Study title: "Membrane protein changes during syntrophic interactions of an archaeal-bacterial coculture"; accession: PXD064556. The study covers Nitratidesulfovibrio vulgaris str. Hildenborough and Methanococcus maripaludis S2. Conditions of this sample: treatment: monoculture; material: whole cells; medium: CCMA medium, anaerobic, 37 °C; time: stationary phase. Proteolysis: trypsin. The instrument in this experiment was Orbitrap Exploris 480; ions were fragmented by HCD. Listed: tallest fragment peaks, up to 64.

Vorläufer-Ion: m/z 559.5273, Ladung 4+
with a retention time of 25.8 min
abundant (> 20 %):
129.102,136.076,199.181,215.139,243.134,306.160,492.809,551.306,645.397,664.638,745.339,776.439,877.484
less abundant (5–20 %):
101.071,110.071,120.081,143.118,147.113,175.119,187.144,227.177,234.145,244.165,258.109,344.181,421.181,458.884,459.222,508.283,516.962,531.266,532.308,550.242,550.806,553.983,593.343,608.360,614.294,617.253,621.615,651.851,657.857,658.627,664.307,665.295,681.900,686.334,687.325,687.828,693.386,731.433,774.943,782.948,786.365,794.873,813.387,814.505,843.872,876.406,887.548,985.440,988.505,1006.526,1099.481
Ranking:
#1 LIQEYVDFKNGDTYKDMR - high
Modified residues: none; Calculated monoisotopic mass: 2234.0678 Da; Protein's organism: Methanococcus maripaludis; Observed mass: 2234.080 Da; Order taken from the database: Q3-E4, G11-D12, T13-K15
Peak identities: 101.071 imm. Q, 120.081 imm. F, 136.076 imm. Y, 175.119 y1, 199.181 a2, 227.177 b2, 306.160 y2, 421.181 y3, 458.884 y11³⁺, 459.222 y11³⁺+i, 531.266 y4-H2O, 550.242 y9²⁺, 614.294 y10²⁺, 687.828 y11²⁺, 745.339 y12²⁺, 786.365 y13-NH3²⁺, 794.873 y13²⁺, 813.387 y6, 876.406 y14²⁺, 985.440 y8, 1099.481 y9
Probable second peptide in the scan: LETMINAISK (2+), giving 147.113 y1, 234.145 y2, 243.134 b2, 344.181 b3, 532.308 y5, 877.484 y8, 1006.526 y9